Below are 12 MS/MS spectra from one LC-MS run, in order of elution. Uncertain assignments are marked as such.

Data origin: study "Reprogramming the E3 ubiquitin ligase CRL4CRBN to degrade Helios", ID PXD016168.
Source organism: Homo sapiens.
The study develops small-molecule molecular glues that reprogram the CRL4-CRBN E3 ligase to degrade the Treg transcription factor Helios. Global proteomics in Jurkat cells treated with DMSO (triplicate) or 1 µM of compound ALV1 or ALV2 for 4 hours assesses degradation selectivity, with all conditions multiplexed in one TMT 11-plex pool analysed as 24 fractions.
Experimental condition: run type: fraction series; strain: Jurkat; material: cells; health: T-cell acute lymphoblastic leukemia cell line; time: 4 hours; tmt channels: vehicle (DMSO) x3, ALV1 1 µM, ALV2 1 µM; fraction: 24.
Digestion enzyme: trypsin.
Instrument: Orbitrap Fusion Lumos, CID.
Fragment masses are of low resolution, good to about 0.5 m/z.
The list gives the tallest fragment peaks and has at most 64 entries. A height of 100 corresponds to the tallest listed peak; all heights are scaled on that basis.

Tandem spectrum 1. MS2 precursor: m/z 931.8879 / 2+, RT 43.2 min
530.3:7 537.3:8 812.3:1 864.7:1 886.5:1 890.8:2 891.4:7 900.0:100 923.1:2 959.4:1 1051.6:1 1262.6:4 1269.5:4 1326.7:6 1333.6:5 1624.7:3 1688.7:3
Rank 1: (+229.16)-NADNM(+15.99)LFC(+57.02)DSC(+57.02)DR (0.90)
Modifications: a TMT 6/10/11-plex tag on the N-terminus, oxidation on M5, carbamidomethylation on C8 and carbamidomethylation on C11
Ions assigned:
- b3, 530.3
- y4, 537.3
- y6, 812.3
- b6-H2O, 886.5
- prec-H2O^2, 923.1
- y7, 959.4
- b7, 1051.6
- b9, 1326.7
- y10, 1333.6
- b12, 1688.7

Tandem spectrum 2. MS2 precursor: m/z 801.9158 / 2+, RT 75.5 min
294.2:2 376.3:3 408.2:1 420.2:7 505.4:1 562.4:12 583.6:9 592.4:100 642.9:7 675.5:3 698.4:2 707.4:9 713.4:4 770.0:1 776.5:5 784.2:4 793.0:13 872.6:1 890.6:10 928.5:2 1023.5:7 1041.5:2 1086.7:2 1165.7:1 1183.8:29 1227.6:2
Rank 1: (+42.01)-M(+15.99)ETPPVNTIGEK(+229.16) (0.99)
Modifications: acetylation on the N-terminus, oxidation on M1 and a TMT 6/10/11-plex tag on K12
Species: Homo sapiens
Ions assigned:
- y1, 376.3
- b3, 420.2
- y2, 505.4
- y3, 562.4
- y9-H2O^2, 583.6
- y9^2, 592.4
- y10^2, 642.9
- y4, 675.5
- y11^2, 707.4
- b6, 713.4
- y5, 776.5
- prec-H2O^2, 793.0
- y6-H2O, 872.6
- y6, 890.6
- b8, 928.5
- b9-H2O, 1023.5
- b9, 1041.5
- y8, 1086.7
- y9-H2O, 1165.7
- y9, 1183.8
- b11, 1227.6

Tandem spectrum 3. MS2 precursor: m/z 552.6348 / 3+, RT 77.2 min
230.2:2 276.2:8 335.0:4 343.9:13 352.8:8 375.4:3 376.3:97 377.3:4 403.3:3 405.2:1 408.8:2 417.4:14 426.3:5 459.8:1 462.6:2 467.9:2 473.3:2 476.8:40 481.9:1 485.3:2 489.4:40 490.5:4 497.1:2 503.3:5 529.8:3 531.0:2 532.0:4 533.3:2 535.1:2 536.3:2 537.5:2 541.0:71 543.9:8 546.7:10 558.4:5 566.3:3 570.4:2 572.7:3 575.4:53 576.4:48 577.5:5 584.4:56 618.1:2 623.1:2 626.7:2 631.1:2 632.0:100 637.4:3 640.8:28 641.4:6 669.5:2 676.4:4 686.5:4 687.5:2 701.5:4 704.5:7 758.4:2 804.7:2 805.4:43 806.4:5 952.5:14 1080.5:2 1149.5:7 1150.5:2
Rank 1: (+229.16)-TTDEEFQSLK(+229.16) (0.99)
Modifications: a TMT 6/10/11-plex tag on the N-terminus and a TMT 6/10/11-plex tag on K10
Species: Homo sapiens
Ions assigned:
- y4-H2O^2, 343.9
- y4^2, 352.8
- y1, 376.3
- y1 M+1, 377.3
- b5^2, 403.3
- y5-H2O^2, 417.4
- y5^2, 426.3
- b6-H2O^2, 467.9
- b6^2, 476.8
- y2, 489.4
- y2 M+1, 490.5
- b7-H2O^2, 532.0
- b7^2, 541.0
- y3-H2O, 558.4
- b8-H2O^2, 575.4
- y3, 576.4
- y3 M+1, 577.5
- b8^2, 584.4
- b9-H2O^2, 632.0
- b9^2, 640.8
- b4, 676.4
- y4-H2O, 686.5
- y4, 704.5
- b5, 805.4
- b5 M+1, 806.4
- b6, 952.5
- b7, 1080.5

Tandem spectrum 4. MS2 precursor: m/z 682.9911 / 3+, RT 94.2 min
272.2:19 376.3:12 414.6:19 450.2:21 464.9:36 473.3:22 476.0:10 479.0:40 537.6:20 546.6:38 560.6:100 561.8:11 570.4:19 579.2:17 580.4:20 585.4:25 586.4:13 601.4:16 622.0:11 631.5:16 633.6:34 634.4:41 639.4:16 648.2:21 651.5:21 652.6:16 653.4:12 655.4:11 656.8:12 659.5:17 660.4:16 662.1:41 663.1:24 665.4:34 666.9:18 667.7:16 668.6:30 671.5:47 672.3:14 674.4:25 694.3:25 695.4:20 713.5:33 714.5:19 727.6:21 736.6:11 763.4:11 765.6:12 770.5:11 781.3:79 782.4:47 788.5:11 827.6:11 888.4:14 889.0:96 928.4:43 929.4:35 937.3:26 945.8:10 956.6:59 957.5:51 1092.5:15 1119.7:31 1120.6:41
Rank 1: (+229.16)-ELIQGGEYFSDEQM(+15.99)R (0.99)
Modifications: a TMT 6/10/11-plex tag on the N-terminus and oxidation on M14
Species: Homo sapiens
Ions assigned:
- y3, 450.2
- y7^2, 464.9
- b7^2, 479.0
- y8^2, 546.6
- b8^2, 560.6
- y4, 579.2
- b3, 585.4
- b3 M+1, 586.4
- y10^2, 639.4
- y5, 694.3
- b4, 713.5
- b4 M+1, 714.5
- y6-H2O, 763.4
- b5, 770.5
- y6, 781.3
- y6 M+1, 782.4
- y13^2, 788.5
- b6, 827.6
- y7, 928.4
- b7, 956.6
- b8, 1119.7

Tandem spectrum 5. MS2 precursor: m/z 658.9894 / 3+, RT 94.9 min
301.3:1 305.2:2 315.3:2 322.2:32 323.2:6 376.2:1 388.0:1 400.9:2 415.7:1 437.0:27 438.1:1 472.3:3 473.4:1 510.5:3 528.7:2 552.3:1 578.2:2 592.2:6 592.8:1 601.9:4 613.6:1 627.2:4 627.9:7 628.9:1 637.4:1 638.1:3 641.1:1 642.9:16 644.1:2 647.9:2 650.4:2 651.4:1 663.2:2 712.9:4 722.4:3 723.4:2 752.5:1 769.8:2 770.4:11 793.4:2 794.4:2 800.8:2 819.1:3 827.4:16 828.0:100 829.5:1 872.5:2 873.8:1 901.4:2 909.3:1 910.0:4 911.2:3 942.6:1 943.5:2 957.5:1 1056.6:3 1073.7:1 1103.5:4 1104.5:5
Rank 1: (+229.16)-RNEQDFYAAVDDFR (0.99)
Modifications: a TMT 6/10/11-plex tag on the N-terminus
Species: Homo sapiens
Ions assigned:
- y2, 322.2
- b5^2, 437.0
- a2, 472.3
- b6^2, 510.5
- b8^2, 627.2
- y6, 722.4
- b11^2, 769.8
- y7, 793.4
- b12^2, 827.4
- b5, 872.5
- b13^2, 901.4
- y9, 1103.5

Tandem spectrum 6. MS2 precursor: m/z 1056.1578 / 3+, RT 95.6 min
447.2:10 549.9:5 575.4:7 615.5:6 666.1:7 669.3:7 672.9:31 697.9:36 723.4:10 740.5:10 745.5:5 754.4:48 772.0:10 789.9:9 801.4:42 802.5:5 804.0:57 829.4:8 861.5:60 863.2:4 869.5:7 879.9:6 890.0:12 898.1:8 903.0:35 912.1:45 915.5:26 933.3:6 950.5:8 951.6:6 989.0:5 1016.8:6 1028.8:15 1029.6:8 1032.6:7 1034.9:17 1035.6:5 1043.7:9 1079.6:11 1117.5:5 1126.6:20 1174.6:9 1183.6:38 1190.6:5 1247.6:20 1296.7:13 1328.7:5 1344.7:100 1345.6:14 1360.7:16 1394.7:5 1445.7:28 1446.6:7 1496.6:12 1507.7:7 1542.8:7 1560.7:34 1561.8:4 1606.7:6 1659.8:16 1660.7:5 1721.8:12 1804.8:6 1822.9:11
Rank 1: (+229.16)-SSQHSLC(+57.02)SM(+15.99)MIVDTPGFQNPEQGGSAR (0.55); or (+229.16)-SSQHSLC(+57.02)SMM(+15.99)IVDTPGFQNPEQGGSAR (0.40)
These differ only in where the modification sits.
Species: Homo sapiens
Ions assigned (top candidate):
- y5, 447.2
- y6, 575.4
- b4, 669.3
- y13^2, 672.9
- b10^2, 697.9
- y14^2, 723.4
- b11^2, 754.4
- y15-H2O^2, 772.0
- y8, 801.4
- y8 M+1, 802.5
- b12^2, 804.0
- b13^2, 861.5
- b6, 869.5
- b14-H2O^2, 903.0
- b14^2, 912.1
- y9, 915.5
- b16^2, 989.0
- b7, 1029.6
- y10, 1043.7
- b18^2, 1126.6
- b19-H2O^2, 1174.6
- b19^2, 1183.6
- y11, 1190.6
- y12, 1247.6
- b21^2, 1296.7
- y13, 1344.7
- y13 M+1, 1345.6
- b22^2, 1360.7
- b10, 1394.7
- y14, 1445.7
- y14 M+1, 1446.6
- b26^2, 1496.6
- b11, 1507.7
- y15-H2O, 1542.8
- y15, 1560.7
- y15 M+1, 1561.8
- b12, 1606.7
- y16, 1659.8
- y16 M+1, 1660.7
- b13, 1721.8
- b14, 1822.9

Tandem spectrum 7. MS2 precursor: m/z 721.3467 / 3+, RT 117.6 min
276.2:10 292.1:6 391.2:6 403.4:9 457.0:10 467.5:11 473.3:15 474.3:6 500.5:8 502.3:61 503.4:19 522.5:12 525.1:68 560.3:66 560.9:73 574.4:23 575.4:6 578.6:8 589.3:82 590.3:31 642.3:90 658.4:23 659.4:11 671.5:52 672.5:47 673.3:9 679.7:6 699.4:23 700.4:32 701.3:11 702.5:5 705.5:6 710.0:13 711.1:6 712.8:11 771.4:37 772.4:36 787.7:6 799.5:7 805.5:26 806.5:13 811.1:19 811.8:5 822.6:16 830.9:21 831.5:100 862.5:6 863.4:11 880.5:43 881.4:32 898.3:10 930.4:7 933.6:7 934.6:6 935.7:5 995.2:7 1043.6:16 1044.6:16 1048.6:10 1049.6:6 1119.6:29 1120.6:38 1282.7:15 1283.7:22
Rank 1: (+229.16)-AEDLFQDAYYQSPETR (0.99)
Modifications: a TMT 6/10/11-plex tag on the N-terminus
Species: Homo sapiens
Ions assigned:
- y2, 276.2
- b5^2, 403.4
- b6^2, 467.5
- y4, 502.3
- y4 M+1, 503.4
- y8^2, 522.5
- b8^2, 560.3
- y5, 589.3
- y5 M+1, 590.3
- b9^2, 642.3
- b4, 658.4
- b4 M+1, 659.4
- y6-H2O, 699.4
- y6-NH3, 700.4
- y6-NH3 M+1, 701.3
- b5, 805.5
- b5 M+1, 806.5
- b12^2, 830.9
- y7-H2O, 862.5
- y7-NH3, 863.4
- y7, 880.5
- b6, 933.6
- y8, 1043.6
- b7, 1048.6
- b7 M+1, 1049.6
- b8, 1119.6
- b9, 1282.7

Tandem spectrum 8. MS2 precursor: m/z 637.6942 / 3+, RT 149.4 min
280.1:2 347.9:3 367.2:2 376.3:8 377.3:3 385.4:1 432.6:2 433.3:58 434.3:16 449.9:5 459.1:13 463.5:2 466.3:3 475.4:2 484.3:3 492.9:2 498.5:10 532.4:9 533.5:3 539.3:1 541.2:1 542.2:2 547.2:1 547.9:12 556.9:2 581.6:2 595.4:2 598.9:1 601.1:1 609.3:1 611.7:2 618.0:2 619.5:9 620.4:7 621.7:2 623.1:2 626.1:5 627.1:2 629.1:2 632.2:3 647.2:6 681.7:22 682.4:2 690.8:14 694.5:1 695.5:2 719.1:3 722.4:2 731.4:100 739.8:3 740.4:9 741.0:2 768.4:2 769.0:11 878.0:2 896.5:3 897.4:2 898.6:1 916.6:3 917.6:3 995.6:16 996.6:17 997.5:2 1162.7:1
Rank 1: (+229.16)-FM(+15.99)AVSDVPSLSVGK(+229.16) (0.99)
Modifications: a TMT 6/10/11-plex tag on the N-terminus, oxidation on M2 and a TMT 6/10/11-plex tag on K14
Species: Homo sapiens
Ions assigned:
- y1, 376.3
- b1, 377.3
- y2, 433.3
- y2 M+1, 434.3
- y7-H2O^2, 449.9
- y7^2, 459.1
- b7^2, 498.5
- y3, 532.4
- y3 M+1, 533.5
- y9-H2O^2, 556.9
- b3, 595.4
- y4, 619.5
- b11^2, 690.8
- b6, 896.5
- y7, 916.6
- b7, 995.6

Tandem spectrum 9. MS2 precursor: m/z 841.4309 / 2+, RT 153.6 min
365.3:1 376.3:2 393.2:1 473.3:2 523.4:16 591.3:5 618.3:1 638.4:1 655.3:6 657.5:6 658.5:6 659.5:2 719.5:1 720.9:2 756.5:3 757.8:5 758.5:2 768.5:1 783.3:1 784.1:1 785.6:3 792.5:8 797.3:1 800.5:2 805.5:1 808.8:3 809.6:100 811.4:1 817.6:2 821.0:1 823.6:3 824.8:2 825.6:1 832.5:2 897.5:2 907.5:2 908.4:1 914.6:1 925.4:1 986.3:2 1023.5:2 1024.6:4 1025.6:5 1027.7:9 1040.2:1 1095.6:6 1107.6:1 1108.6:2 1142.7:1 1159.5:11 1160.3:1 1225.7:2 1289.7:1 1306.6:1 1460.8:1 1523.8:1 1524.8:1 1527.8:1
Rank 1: (+229.16)-YM(+15.99)DIEFDFK(+229.16) (0.99)
Modifications: a TMT 6/10/11-plex tag on the N-terminus, oxidation on M2 and a TMT 6/10/11-plex tag on K9
Ions assigned:
- y1, 376.3
- y2, 523.4
- y3, 638.4
- b3, 655.3
- y4, 785.6
- prec-H2O^2, 832.5
- y6, 1027.7
- b7, 1159.5
- b8, 1306.6

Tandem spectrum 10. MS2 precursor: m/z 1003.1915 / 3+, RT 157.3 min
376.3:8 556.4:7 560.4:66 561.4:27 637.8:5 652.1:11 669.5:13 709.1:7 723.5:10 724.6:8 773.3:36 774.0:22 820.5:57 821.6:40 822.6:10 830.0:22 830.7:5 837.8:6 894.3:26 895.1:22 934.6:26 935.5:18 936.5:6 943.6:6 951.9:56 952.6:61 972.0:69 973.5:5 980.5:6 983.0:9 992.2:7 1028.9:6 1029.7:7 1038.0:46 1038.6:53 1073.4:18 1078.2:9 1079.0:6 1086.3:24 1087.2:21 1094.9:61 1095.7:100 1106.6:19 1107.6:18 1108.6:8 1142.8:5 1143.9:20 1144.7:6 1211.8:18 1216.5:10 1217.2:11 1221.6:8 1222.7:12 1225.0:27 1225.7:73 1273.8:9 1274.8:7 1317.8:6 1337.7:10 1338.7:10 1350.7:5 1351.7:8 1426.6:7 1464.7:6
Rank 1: (+229.16)-RPVAVYNLC(+57.02)LELEDGDNPYPSK(+229.16) (0.99)
Modifications: a TMT 6/10/11-plex tag on the N-terminus, carbamidomethylation on C9 and a TMT 6/10/11-plex tag on K22
Species: Homo sapiens
Ions assigned:
- y1, 376.3
- y3, 560.4
- y3 M+1, 561.4
- b9^2, 652.1
- y4, 723.5
- b11^2, 773.3
- y5, 820.5
- b13^2, 894.3
- y6, 934.6
- y6 M+1, 935.5
- b14^2, 951.9
- b7, 1029.7
- b16^2, 1038.0
- b17^2, 1094.9
- y8, 1106.6
- b8, 1142.8
- y9, 1221.6
- b19^2, 1225.0
- y10, 1350.7

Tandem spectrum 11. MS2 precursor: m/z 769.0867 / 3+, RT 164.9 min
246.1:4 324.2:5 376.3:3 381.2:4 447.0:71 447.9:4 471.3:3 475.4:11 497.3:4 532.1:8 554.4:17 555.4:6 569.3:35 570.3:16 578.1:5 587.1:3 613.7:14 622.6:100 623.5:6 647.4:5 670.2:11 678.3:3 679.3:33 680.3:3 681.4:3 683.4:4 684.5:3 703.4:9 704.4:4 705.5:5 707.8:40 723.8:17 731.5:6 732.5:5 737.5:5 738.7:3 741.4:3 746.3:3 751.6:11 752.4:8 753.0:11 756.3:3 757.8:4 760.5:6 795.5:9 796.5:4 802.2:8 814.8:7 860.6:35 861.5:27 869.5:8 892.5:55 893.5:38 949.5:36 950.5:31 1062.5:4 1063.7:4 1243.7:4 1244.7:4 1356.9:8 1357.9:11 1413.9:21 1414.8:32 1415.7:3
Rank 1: (+229.16)-QLFLEPSQALGPPEPPEAR (0.99)
Modifications: a TMT 6/10/11-plex tag on the N-terminus
Species: Homo sapiens
Ions assigned:
- y2, 246.1
- y8^2, 447.0
- b2, 471.3
- y9^2, 475.4
- y5, 569.3
- y5 M+1, 570.3
- b9-H2O^2, 613.7
- b9^2, 622.6
- b10-H2O^2, 670.2
- b10^2, 679.3
- a4, 703.4
- b11^2, 707.8
- y14^2, 723.8
- b4, 731.5
- y7, 795.5
- y7 M+1, 796.5
- b5, 860.6
- y8, 892.5
- y8 M+1, 893.5
- y9, 949.5
- y10, 1062.5
- b9, 1243.7
- b10, 1356.9
- b11, 1413.9

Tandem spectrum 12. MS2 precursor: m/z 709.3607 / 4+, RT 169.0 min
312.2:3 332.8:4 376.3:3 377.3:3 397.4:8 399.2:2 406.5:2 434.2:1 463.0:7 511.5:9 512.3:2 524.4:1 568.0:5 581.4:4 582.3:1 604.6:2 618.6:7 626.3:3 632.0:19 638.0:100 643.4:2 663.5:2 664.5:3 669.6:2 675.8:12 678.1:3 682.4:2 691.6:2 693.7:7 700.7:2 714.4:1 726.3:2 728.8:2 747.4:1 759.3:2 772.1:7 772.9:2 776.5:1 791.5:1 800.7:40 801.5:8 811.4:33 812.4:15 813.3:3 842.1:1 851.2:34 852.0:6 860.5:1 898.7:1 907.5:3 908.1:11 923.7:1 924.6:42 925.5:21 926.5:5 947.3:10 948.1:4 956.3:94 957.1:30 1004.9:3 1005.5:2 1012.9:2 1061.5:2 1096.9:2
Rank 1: (+229.16)-M(+15.99)GFTELPLTGSTFHDQIAMLSHR (0.99)
Modifications: a TMT 6/10/11-plex tag on the N-terminus and oxidation on M1
Ions assigned:
- y2, 312.2
- b7^2, 511.5
- b3, 581.4
- b3 M+1, 582.3
- y10^2, 604.6
- y17^3, 638.0
- y5, 643.4
- b4-H2O, 664.5
- y18^3, 675.8
- y11^2, 678.1
- y13^2, 772.1
- y14^2, 800.7
- b5, 811.4
- b5 M+1, 812.4
- y15^2, 851.2
- b6, 924.6
- b6 M+1, 925.5
- y17-H2O^2, 947.3
- y17^2, 956.3